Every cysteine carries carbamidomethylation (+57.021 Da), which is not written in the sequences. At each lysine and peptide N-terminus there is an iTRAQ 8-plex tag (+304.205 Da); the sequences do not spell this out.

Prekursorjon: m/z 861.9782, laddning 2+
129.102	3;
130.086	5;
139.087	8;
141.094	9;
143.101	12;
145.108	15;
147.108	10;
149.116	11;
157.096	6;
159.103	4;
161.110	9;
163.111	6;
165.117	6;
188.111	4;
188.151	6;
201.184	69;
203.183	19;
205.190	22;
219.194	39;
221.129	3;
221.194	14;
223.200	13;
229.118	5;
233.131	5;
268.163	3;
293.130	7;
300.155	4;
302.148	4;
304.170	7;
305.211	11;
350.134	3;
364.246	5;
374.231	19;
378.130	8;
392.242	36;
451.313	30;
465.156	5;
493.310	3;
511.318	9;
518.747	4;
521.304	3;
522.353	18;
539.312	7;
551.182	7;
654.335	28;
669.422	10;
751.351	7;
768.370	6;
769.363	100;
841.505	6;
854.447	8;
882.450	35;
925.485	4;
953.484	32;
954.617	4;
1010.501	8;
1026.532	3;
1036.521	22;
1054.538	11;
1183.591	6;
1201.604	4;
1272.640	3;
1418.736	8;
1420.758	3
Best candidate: SFDDLATFAK [99%]
Modified residues: only the fixed ones; Chemical formula: C65[13C]14H123N17[15N]2O23; Calculated monoisotopic mass: 1721.9450 Da; Bond coverage: 9 of 9; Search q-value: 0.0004; Source protein: Thioredoxin domain-containing protein (PTTT1_LOCUS926, A0A8J9T430); Residues: 66-75; Protein's organism: Phaeodactylum tricornutum; Measured neutral mass: 1721.942 Da
Peak identities: 229.118 (internal DL) | 300.155 (internal DLA) | 305.211 (intact tag) | 364.246 (a1) | 378.130 (internal FDD) | 392.242 (b1) | 451.313 (y1) | 511.318 (a2) | 521.304 (b2-H2O) | 522.353 (y2) | 539.312 (b2) | 654.335 (b3) | 669.422 (y3) | 751.351 (b4-H2O) | 769.363 (b4) | 841.505 (y5) | 854.447 (a5) | 882.450 (b5) | 925.485 (a6) | 953.484 (b6) | 1026.532 (a7) | 1036.521 (b7-H2O) | 1054.538 (b7) | 1183.591 (b8-H2O) | 1201.604 (b8) | 1272.640 (b9)

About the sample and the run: The sample was prepared from Phaeodactylum tricornutum. Experimental condition: material: cells. Proteins were subjected to digestion with trypsin. MS/MS acquired on LTQ Orbitrap Velos.